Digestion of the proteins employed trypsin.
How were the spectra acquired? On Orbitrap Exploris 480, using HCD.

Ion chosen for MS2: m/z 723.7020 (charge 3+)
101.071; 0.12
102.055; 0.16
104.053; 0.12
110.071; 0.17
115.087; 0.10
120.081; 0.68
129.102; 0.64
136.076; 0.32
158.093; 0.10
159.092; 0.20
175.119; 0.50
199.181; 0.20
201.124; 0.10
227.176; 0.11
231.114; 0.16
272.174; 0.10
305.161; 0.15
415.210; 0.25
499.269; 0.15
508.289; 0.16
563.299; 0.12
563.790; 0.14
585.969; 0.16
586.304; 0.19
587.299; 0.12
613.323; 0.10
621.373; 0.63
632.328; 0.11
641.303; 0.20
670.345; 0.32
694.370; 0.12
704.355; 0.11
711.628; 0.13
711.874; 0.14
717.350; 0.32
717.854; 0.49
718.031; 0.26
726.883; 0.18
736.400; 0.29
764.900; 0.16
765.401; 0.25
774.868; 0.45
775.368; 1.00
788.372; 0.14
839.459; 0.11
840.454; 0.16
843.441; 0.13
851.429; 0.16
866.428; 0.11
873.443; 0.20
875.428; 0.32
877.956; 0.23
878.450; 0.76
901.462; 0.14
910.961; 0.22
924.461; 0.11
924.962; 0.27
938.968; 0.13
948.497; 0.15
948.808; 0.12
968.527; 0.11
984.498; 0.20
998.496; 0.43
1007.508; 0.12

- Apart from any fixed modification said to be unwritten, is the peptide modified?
  Yes, modified as follows: cyclisation to pyroglutamate on the N-terminus.

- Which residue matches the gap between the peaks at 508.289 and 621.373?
  The spacing of 113.084 matches leucine or isoleucine (L/I), whose residue mass is 113.084.

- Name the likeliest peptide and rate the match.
  (pyro)-QFRPEFLNRFDDISVFR (99%)

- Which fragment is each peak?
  {"imm Q": 101.071, "imm E": 102.055, "imm F": 120.081, "y1-NH3": 158.093, "y1": 175.119, "a2": 231.114, "y2-NH3": 305.161, "b3": 415.210, "y4": 508.289, "b9^2": 586.304, "y5": 621.373, "b5": 641.303, "b11^2": 717.350, "b11^2 13C": 717.854, "p-NH3^3": 718.031, "y6": 736.400, "y12^2": 764.900, "y12^2 13C": 765.401, "b12^2": 774.868, "b6": 788.372, "y7": 851.429, "y14^2": 877.956, "b7": 901.462, "b15^2": 924.461, "y8": 998.496}

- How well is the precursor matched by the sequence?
  Calculated m/z 723.7007 implies an error of +1.8 ppm.

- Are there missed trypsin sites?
  Cleavage was missed after R9, for a total of 1.

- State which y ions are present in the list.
  y1, y4, y5, y6, y7, y8, y12 and y14.